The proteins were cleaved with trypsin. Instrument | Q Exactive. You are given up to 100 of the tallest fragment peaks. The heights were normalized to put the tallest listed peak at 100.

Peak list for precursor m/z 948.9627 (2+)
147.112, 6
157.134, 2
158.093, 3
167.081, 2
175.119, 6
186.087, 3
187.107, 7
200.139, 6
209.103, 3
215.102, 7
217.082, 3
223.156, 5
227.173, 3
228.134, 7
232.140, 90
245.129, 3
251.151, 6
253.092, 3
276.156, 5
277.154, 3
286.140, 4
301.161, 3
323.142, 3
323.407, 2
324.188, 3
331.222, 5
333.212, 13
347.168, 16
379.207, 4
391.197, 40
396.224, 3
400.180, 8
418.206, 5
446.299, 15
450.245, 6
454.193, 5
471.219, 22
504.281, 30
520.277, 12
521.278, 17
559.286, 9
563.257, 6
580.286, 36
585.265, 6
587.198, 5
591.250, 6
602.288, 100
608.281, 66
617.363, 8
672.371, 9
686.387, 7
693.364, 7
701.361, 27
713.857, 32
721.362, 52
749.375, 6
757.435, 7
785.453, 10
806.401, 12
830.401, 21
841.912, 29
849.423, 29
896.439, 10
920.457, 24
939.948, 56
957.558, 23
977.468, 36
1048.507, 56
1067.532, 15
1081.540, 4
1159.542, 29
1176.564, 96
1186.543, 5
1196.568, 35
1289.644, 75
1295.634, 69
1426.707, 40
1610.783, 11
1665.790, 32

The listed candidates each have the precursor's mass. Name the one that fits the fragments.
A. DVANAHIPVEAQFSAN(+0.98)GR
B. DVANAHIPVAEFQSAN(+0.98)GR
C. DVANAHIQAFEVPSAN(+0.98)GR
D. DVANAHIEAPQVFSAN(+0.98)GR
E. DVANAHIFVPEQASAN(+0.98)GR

Candidate C. How many b and y ions does each candidate match? 19 for A, 19 for B, 28 for C, 18 for D and 18 for E.

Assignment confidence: 0.99
Assigned peaks: [(158.093, "y1-NH3"), (175.119, "y1"), (186.087, "int. AN"), (187.107, "a2"), (209.103, "int. AH"), (215.102, "b2"), (223.156, "int. HI-CO"), (232.140, "y2"), (251.151, "int. HI"), (286.140, "b3"), (347.168, "y3"), (379.207, "int. HIQ"), (400.180, "b4"), (418.206, "y4"), (450.245, "int. AHIQ"), (454.193, "b5-NH3"), (471.219, "b5"), (580.286, "a6"), (585.265, "y6-NH3"), (591.250, "b6-NH3"), (602.288, "y6"), (608.281, "b6"), (693.364, "a7"), (701.361, "y7"), (713.857, "y13²⁺"), (721.362, "b7"), (749.375, "y14²⁺"), (806.401, "y15²⁺"), (830.401, "y8"), (841.912, "y16²⁺"), (849.423, "b8"), (920.457, "b9"), (977.468, "y9"), (1048.507, "y10"), (1067.532, "b10"), (1159.542, "y11-NH3"), (1176.564, "y11"), (1196.568, "b11"), (1289.644, "y12"), (1295.634, "b12"), (1426.707, "y13"), (1665.790, "b16")]